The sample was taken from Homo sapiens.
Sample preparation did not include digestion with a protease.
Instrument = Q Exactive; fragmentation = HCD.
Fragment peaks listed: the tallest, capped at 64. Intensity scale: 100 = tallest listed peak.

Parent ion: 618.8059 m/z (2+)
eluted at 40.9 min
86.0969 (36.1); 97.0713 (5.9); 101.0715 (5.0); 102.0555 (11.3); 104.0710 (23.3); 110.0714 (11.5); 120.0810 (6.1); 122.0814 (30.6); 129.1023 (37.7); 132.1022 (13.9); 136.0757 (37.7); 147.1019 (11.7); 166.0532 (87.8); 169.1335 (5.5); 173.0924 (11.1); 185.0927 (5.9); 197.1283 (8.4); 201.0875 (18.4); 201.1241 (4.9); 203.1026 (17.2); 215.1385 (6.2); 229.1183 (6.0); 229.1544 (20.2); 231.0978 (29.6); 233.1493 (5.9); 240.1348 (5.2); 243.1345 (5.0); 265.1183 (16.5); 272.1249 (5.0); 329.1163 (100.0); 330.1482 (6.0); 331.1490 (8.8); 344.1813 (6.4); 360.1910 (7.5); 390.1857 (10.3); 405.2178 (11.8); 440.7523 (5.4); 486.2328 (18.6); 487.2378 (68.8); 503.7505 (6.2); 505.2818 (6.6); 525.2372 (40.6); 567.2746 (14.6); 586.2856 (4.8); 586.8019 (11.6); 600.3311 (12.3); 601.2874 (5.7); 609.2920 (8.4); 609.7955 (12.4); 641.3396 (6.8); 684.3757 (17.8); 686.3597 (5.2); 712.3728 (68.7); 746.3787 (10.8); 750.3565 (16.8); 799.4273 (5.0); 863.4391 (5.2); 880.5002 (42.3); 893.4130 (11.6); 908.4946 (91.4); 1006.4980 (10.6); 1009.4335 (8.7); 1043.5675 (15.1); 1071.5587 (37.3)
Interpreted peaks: 102.0555: imm(E); 136.0757: imm(Y); 166.0532: y1; 169.1335: internal PV-CO; 173.0924: a2; 197.1283: internal PV; 201.0875: b2; 265.1183: y2-CH4SO; 329.1163: y2; 360.1910: internal PVY; 405.2178: b9++; 525.2372: y4; 609.7955: parent-H2O++; 641.3396: b7; 684.3757: a8; 712.3728: b8; 880.5002: a10; 908.4946: b10; 1043.5675: a11; 1071.5587: b11
Proposed sequence: AERVGAGAPVYM(ox)
Probability correct: 99%
Alternatives: none
Modified residues: oxidation on M12
Formula: C53H85N15O17S
Calculated mass: 1235.5969 Da
Precursor mass error: +0.3 ppm
Cleavages seen: 6 of 11
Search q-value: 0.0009
Neutral mass: 1235.597 Da
Order taken from the database: A1-E2, R3-G7